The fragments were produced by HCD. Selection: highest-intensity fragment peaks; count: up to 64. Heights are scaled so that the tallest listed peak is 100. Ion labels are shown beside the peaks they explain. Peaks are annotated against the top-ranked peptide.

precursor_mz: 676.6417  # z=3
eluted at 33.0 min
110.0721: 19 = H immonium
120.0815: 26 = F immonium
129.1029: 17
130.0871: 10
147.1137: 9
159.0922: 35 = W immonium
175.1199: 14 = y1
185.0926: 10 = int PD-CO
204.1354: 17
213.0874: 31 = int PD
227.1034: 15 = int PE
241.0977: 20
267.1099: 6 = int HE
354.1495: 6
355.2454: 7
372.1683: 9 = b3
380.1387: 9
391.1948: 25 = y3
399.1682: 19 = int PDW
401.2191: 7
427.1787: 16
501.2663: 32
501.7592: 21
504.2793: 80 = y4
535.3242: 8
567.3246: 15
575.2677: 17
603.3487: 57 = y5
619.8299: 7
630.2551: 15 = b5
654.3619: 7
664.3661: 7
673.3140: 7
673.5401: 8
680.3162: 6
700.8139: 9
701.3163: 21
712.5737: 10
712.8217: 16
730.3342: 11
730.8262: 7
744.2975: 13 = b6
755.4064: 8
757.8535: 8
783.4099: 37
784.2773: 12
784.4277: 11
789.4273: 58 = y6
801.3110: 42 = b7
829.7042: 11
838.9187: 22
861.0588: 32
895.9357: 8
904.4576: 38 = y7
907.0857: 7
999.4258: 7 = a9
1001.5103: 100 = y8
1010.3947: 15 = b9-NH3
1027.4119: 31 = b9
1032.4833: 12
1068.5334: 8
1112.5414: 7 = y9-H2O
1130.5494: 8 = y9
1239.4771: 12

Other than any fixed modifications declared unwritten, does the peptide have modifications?
Nope.

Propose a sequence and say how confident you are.
FSHEENGPEPDWVLSER (99%)